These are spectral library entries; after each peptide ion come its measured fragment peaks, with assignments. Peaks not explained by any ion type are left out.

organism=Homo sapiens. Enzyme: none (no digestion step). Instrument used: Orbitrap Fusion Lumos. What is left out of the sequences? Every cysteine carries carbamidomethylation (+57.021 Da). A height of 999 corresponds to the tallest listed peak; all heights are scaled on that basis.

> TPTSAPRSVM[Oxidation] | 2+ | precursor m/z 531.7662
mass=166.053;height=67 (y1)|mass=171.113;height=245 (a2)
mass=199.107;height=311 (b2)|mass=300.154;height=58 (b3)
mass=423.709;height=85 (y8-18^2+)|mass=440.212;height=96 (b5-18)
mass=458.223;height=67 (b5)|mass=472.236;height=79 (y9-18^2+)
mass=522.760;height=260 (prec-18^2+)|mass=541.308;height=51 (y5-64)
mass=605.306;height=670 (y5)|mass=676.343;height=216 (y6)
mass=699.376;height=96 (y7-64)|mass=763.375;height=847 (y7)
mass=846.413;height=105 (y8-18)|mass=864.421;height=980 (y8)
mass=961.473;height=999 (y9)|mass=1062.521;height=946 (prec)
Reliability: very strong

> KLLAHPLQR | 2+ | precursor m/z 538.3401
mass=110.071;height=14 (H immonium)|mass=355.270;height=15 (b3)
mass=426.307;height=24 (b4)|mass=513.313;height=127 (y4)
mass=535.370;height=11 (a5)|mass=563.365;height=45 (b5)
mass=650.372;height=115 (y5)|mass=721.409;height=127 (y6)
mass=834.493;height=257 (y7)|mass=901.555;height=14 (b8)
mass=947.577;height=134 (y8)|mass=1075.671;height=999 (prec)
Reliability: very strong

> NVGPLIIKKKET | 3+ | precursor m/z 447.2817
mass=127.086;height=86 (int(GP-28))|mass=155.081;height=84 (int(GP))
mass=186.123;height=370 (a2)|mass=214.118;height=58 (b2)
mass=231.097;height=50 (y2-18)|mass=257.196;height=50 (int(KK))
mass=268.165;height=91 (int(GPL))|mass=381.247;height=43 (int(GPLI))
mass=505.297;height=74 (y4)|mass=613.397;height=70 (y11^2+)
mass=633.390;height=140 (y5)|mass=746.475;height=157 (y6)
mass=859.561;height=162 (y7)|mass=972.645;height=41 (y8)
mass=1069.691;height=220 (y9)|mass=1108.699;height=56 (y10-18)
mass=1126.716;height=999 (y10)
Reliability: very strong